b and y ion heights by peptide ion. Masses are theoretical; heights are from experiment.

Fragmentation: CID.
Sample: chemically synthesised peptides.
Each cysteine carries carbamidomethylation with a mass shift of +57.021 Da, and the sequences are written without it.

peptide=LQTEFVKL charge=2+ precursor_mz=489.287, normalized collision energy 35
242.15 29 b2
260.20 20 y2
343.20 4 b3
359.27 5 y3
423.74 10 b7(2+)
432.74 5 y7(2+)
472.24 13 b4
506.33 7 y4
619.31 2 b5
635.38 9 y5
718.38 26 b6
736.42 100 y6
846.47 7 b7
864.48 4 y7

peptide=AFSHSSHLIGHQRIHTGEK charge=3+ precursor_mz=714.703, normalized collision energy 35
219.11 5 b2
276.16 1 y2
306.14 2 b3
333.18 6 y3
420.74 2 y7(2+)
434.22 17 y4
443.20 8 b4
484.77 5 y8(2+)
490.75 3 b9(2+)
530.24 14 b5
553.30 9 y9(2+)
571.28 8 y5
581.81 23 y10(2+)
587.79 7 b11(2+)
617.27 10 b6
638.35 18 y11(2+)
651.82 100 b12(2+)
684.37 14 y6
694.89 24 y12(2+)
729.87 7 b13(2+)
754.33 7 b7
763.42 27 y13(2+)
786.41 11 b14(2+)
806.94 51 y14(2+)
840.47 8 y7
850.45 95 y15(2+)
854.94 35 b15(2+)
867.41 9 b8
905.47 3 b16(2+)
918.98 35 y16(2+)
933.98 10 b17(2+)
962.50 65 y17(2+)
968.53 6 y8
980.49 10 b9
998.50 42 b18(2+)
1037.52 2 b10
1162.61 2 y10
1275.69 2 y11

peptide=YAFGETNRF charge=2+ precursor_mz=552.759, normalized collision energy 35
166.09 1 y1
235.11 29 b2
322.19 3 y2
333.66 3 y5(2+)
382.18 12 b3
436.23 100 y3
439.20 4 b4
470.22 25 b8(2+)
471.23 8 y8(2+)
537.28 31 y4
568.24 7 b5
666.32 18 y5
669.29 4 b6
723.34 57 y6
870.41 69 y7
939.43 4 b8
941.45 5 y8

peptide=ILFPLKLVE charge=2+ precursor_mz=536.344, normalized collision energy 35
227.18 46 b2
247.13 3 y2
349.73 2 y6(2+)
374.24 32 b3
413.28 2 b7(2+)
423.26 75 y7(2+)
462.82 14 b8(2+)
479.80 2 y8(2+)
488.31 2 y4
584.38 1 b5
601.39 1 y5
698.44 85 y6
712.48 1 b6
825.56 10 b7
845.51 100 y7
924.63 28 b8
958.60 2 y8

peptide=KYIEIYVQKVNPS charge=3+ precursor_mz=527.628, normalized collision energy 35
203.10 17 y2
317.15 4 y3
324.19 6 b5(2+)
336.69 5 y6(2+)
386.22 17 y7(2+)
405.25 1 b3
405.72 11 b6(2+)
416.21 3 y4
455.26 32 b7(2+)
467.75 8 y8(2+)
519.29 10 b8(2+)
534.29 2 b4
544.31 11 y5
583.33 7 b9(2+)
632.87 16 b10(2+)
647.38 18 b5
672.37 34 y6
689.89 100 b11(2+)
726.89 1 y12(2+)
738.42 3 b12(2+)
771.44 9 y7
810.44 29 b6
909.51 5 b7
1037.57 2 b8

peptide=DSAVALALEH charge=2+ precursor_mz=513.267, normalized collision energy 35
203.07 3 b2
274.10 18 b3
285.12 5 y2
327.18 3 y6(2+)
373.17 37 b4
376.72 1 y7(2+)
398.20 28 y3
412.24 5 y8(2+)
444.21 25 b5
455.75 4 y9(2+)
469.24 46 y4
557.29 25 b6
582.32 36 y5
628.33 20 b7
653.36 100 y6
741.41 10 b8
752.43 26 y7
823.47 9 y8
870.46 2 b9

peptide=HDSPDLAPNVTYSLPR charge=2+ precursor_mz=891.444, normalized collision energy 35
253.09 5 b2
272.17 2 y2
340.13 8 b3
385.26 2 y3
417.19 1 b8(2+)
437.18 1 b4
472.29 4 y4
474.21 1 b9(2+)
475.26 3 y8(2+)
523.75 1 b10(2+)
552.20 9 b5
559.30 1 y10(2+)
635.35 6 y5
655.80 2 b12(2+)
665.29 13 b6
673.36 3 y12(2+)
699.32 1 b13(2+)
721.89 3 y13(2+)
736.33 45 b7
755.86 2 b14(2+)
765.40 8 y14(2+)
804.39 3 b15(2+)
822.92 2 y15(2+)
833.38 3 b8
835.47 5 y7
947.42 1 b9
949.51 2 y8
1046.49 100 b10
1117.60 33 y10
1147.54 3 b11
1230.68 27 y11
1310.60 4 b12
1345.71 3 y12
1397.63 1 b13
1442.76 42 y13
1510.72 5 b14
1529.80 27 y14
1607.77 1 b15
1644.82 3 y15

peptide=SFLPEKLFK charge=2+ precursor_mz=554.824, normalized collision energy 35
235.11 34 b2
294.18 2 y2
348.19 9 b3
381.23 10 y6(2+)
407.27 3 y3
437.77 40 y7(2+)
481.77 2 b8(2+)
511.31 3 y8(2+)
535.36 7 y4
574.29 2 b5
664.40 4 y5
702.38 2 b6
761.46 100 y6
815.47 4 b7
874.54 17 y7
962.53 8 b8

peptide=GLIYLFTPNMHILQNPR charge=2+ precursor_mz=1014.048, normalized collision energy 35
386.21 5 y3
447.26 6 b4
514.27 5 y4
560.34 4 b5
561.80 1 y9(2+)
610.32 5 y10(2+)
627.36 17 y5
660.85 4 y11(2+)
707.41 8 b6
734.38 8 y12(2+)
740.44 9 y6
790.92 18 y13(2+)
808.46 10 b7
872.45 23 y14(2+)
877.50 13 y7
878.47 5 b15(2+)
929.00 9 y15(2+)
985.54 1 y16(2+)
1008.54 2 y8
1122.58 3 y9
1150.60 2 b10
1219.64 100 y10
1287.66 6 b11
1320.68 44 y11
1400.74 12 b12
1467.75 31 y12
1513.82 6 b13
1580.84 8 y13
1641.88 8 b14
1743.90 2 y14
1755.93 7 b15